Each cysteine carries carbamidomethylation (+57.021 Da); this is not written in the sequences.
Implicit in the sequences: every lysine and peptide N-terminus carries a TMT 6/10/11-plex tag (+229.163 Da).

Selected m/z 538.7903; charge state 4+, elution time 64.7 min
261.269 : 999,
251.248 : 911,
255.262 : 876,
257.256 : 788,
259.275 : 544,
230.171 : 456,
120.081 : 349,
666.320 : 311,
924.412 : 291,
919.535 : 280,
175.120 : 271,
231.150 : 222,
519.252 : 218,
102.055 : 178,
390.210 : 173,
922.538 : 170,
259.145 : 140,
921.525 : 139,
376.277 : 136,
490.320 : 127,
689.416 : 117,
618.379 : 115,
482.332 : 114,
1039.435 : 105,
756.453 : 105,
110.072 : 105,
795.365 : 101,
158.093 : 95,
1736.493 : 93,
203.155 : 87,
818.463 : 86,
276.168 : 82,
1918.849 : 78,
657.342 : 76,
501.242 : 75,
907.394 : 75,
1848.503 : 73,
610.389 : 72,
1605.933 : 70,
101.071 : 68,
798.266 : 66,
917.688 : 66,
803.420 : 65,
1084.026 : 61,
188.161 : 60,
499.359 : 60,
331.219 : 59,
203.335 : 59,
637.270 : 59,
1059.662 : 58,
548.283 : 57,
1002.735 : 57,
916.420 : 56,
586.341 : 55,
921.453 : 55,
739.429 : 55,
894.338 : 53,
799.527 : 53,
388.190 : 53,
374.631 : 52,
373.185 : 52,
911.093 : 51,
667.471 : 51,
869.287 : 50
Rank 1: RLQEKDEEFENTR
Conf.: 99%
PTMs: only the fixed ones; Elemental formula: C86[13C]8H152N24[15N]2O31; Calculated monoisotopic mass: 2151.1326 Da; Bonds covered: 10 of 12; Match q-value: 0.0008; Neutral mass: 2151.132 Da
Fragment ions: 230.17 tag ion, 120.08 imm(F), 666.32 y5, 924.41 y7, 175.12 y1, 519.25 y4, 102.06 imm(E), 390.21 y3, 259.15 y2-NH3, 482.33 b2-NH3, 1039.44 y8, 756.45 b4, 795.37 y6, 158.09 y1-NH3, 276.17 y2, 501.24 y4-H2O, 907.39 y7-NH3, 610.39 b3-NH3, 101.07 imm(Q), 499.36 b2, 739.43 b4-NH3, 373.19 y3-NH3

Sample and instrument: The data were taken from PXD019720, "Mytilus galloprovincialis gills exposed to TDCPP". The sample was prepared from Mytilus galloprovincialis. Proteins were cut into peptides with trypsin. Spectra were acquired on LTQ Orbitrap Elite.